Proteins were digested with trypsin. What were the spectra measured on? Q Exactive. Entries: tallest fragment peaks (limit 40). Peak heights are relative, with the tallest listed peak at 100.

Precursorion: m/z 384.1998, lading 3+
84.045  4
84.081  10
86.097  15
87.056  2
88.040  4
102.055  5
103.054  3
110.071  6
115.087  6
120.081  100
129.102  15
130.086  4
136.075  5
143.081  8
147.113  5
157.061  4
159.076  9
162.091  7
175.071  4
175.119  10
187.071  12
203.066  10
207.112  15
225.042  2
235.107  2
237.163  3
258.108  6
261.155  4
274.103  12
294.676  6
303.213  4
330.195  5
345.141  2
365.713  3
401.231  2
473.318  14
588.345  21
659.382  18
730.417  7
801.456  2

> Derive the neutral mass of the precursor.
(m/z − 1.00728) × 3 = 1149.578 Da.

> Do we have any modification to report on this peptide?
Yes, list deamidation on N7.

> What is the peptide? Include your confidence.
* FSDAAAN[+0.9840]GIKR, 99%

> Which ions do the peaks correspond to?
{"84.081": "imm. K-NH3", "86.097": "imm. L/I", "88.040": "imm. D", "115.087": "int(AA-CO)", "120.081": "imm. F", "143.081": "int(AA)", "159.076": "int(DA-CO)", "175.071": "int(SD-CO)", "175.119": "y1", "187.071": "int(DA)", "203.066": "int(SD)", "207.112": "a2", "235.107": "b2", "237.163": "y4++", "258.108": "int(DAA)", "274.103": "int(SDA)", "294.676": "y5++", "303.213": "y2", "330.195": "y6++", "345.141": "int(SDAA)", "365.713": "y7++", "401.231": "y8++", "473.318": "y4", "588.345": "y5", "659.382": "y6", "730.417": "y7", "801.456": "y8"}

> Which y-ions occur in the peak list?
y1, y2, y4, y5, y6, y7 and y8.

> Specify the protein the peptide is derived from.
Zgc:152830 (zgc:152830, A0A671U9K6), residues 88 to 98.

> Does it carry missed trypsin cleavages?
1; cleavage was missed after K10.